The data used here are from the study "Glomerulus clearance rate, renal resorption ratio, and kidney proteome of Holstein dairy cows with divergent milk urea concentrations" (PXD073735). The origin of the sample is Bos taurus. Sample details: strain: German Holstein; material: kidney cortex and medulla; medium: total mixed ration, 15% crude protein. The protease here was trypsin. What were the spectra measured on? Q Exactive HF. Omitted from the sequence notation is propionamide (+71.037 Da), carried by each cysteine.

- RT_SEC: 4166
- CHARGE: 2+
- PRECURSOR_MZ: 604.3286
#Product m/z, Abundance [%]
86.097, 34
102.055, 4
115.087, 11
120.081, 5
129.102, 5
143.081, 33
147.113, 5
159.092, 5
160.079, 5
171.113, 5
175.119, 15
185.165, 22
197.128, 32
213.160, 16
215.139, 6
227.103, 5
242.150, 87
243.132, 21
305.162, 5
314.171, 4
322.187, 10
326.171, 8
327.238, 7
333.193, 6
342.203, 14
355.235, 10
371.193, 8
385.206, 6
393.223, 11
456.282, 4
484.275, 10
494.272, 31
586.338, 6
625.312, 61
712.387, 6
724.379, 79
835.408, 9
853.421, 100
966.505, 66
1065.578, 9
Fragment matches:
175.119	y1
322.187	y2
393.223	y3
494.272	y4
625.312	y5
724.379	y6
853.421	y7
966.505	y8
1065.578	y9
143.081	b2
242.150	b3
355.235	b4
484.275	b5
305.162	y2-NH3
835.408	y7-H2O
115.087	a2
327.238	a4
456.282	a5
171.113	AV internal
185.165	VL-CO internal
213.160	VL internal
215.139	LE-CO internal
243.132	LE internal
342.203	VLE internal
86.097	Imm-L/I
102.055	Imm-E
120.081	Imm-F
Putative peptide: AAVLEVMTAFR (prob. 99%)
PTMs: none | Elemental formula: C54H90N14O15S | Theoretical neutral mass: 1206.6431 Da | Precursor error: -0.4 ppm | Protein match: Delta-aminolevulinic acid dehydratase (ALAD, Q58DK5) | Observed mass: 1206.643 Da